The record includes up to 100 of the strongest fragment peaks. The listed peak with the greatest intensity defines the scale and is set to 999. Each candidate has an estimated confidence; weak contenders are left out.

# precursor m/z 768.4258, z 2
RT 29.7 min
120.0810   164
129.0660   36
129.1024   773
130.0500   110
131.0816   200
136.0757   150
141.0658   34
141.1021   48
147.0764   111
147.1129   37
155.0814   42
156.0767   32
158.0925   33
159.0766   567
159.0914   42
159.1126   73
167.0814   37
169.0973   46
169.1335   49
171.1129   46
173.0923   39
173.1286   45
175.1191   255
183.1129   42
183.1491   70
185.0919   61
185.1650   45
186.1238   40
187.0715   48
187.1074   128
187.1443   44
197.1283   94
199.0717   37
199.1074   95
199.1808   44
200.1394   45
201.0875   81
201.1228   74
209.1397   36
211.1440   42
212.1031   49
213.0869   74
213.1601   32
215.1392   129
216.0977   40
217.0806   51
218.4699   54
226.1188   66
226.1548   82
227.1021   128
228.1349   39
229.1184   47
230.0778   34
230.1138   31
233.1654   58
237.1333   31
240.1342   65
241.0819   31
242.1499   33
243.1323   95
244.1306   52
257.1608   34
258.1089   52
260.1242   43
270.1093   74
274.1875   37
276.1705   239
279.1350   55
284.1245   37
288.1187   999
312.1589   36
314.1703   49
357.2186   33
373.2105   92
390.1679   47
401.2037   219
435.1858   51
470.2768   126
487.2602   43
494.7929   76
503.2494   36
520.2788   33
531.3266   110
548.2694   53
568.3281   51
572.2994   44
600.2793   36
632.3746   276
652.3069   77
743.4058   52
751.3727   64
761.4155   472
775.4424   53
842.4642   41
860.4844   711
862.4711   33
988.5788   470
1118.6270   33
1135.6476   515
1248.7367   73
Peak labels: y1 +R (175.1191); y2 +V (274.1875); y5 +GTV (531.3266); y6 +T (632.3746); y7 +E (761.4155); y8 +V (860.4844); y9 +K (988.5788); y9 2+ (494.7929); y10 +F (1135.6476); y10 2+ (568.3281); y11 +I (1248.7367); b2 +SA (159.0766); b3 +E (288.1187); b4 +I (401.2037); b5 +F (548.2694); b7 +KV (775.4424); y1-NH3 (158.0925); y2-NH3 (257.1608); y7-H2O (743.4058); y10-NH3 (1118.6270); b2-H2O (141.0658); b3-H2O (270.1093); a2 (131.0816); a3 (260.1242); a4 (373.2105); a5 (520.2788); internal-AE-CO (173.0923); internal-TV-CO (173.1286); internal-TV-H2O (183.1129); internal-AE (201.0875); internal-TV (201.1228); internal-EI-CO (215.1392); internal-VE (229.1184); internal-EI (243.1323); internal-FK (276.1705); internal-AEI (314.1703); immonium F (120.0810)
Sequences that fit:
1. SAEIFKVETGTVVR [0.99]
Mods: none
Formula: C68H114N18O22
Theoretical neutral mass: 1534.8355 Da
Bonds covered: 10 of 13
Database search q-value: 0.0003
Precursor neutral mass: 1534.837 Da
Order not shown by the fragments: S1-A2, G10-V12

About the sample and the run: Conditions of this sample: organism: Alternaria alternata; material: resting conidia. The protease used was trypsin. Which instrument? Q Exactive.